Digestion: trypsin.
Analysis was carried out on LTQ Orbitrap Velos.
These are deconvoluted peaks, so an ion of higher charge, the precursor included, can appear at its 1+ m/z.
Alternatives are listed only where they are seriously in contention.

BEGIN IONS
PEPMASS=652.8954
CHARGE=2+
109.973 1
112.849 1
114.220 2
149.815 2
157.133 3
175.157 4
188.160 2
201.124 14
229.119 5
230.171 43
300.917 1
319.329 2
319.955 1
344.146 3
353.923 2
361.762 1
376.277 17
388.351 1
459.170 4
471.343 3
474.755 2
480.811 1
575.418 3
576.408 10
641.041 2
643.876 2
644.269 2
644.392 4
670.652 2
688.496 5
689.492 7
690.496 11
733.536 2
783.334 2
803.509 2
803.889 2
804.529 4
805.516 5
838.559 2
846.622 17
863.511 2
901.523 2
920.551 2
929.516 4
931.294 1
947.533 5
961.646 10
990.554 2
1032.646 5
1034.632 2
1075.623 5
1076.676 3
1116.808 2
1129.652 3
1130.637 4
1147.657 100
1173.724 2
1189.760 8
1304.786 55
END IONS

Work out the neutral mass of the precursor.
(m/z − 1.00728) × 2 = 1303.776 Da.

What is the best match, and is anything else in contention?
DLDDLK(tmt)K(tmt) [0.99]

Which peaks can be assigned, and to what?
376.277 [y1+]; 733.536 [y2+]; 846.622 [y3+]; 961.646 [y4+]; 1076.676 [y5+]; 1189.760 [y6+]; 229.119 [b2+]; 344.146 [b3+]; 459.170 [b4+]; 929.516 [b6+]; 201.124 [a2+]; 901.523 [a6+]; 1304.786 [precursor+]; 230.171 [tag ion]

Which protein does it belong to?
Sodium/potassium-transporting ATPase subunit alpha-3 (Atp1a3, Q6PIC6), residues 21 to 27 (not unique: other genes encoding it, 1).

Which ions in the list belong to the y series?
y1, y2, y3, y4, y5 and y6.